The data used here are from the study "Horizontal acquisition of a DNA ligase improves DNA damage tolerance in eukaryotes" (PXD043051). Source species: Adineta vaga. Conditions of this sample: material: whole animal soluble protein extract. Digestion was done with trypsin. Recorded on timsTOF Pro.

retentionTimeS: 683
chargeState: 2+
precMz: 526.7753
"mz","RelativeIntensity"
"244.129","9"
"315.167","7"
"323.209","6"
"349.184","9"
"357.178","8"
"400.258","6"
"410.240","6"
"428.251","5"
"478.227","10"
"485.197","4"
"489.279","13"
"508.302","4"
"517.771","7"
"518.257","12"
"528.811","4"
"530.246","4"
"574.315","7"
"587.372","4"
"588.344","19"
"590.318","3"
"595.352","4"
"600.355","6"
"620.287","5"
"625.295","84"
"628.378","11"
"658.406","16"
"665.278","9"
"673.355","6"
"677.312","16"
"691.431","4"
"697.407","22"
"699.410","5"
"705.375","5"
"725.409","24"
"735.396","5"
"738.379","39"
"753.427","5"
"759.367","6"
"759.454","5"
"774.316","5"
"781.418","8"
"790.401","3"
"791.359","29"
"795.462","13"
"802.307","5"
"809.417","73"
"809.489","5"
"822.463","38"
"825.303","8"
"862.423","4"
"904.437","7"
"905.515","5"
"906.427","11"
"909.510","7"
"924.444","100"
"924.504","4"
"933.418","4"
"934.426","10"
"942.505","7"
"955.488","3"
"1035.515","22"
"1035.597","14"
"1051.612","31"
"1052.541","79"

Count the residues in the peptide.
The peptide is 9 residues long.

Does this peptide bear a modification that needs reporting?
No, nothing to report.

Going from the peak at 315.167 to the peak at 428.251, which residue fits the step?
The match is leucine or isoleucine (L/I): gap 113.084, residue mass 113.084.

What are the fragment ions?
349.184 is y3 | 478.227 is y4 | 625.295 is y5 | 738.379 is y6 | 809.417 is y7 | 924.444 is y8 | 244.129 is b2 | 315.167 is b3 | 428.251 is b4 | 906.427 is y8-H2O | 410.240 is b4-H2O | 400.258 is a4 | 517.771 is parent-H2O 2+ | 518.257 is parent-NH3 2+ | 1052.541 is parent

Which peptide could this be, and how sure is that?
- KDAIFESSR (prob. 99%)

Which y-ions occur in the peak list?
y3, y4, y5, y6, y7 and y8.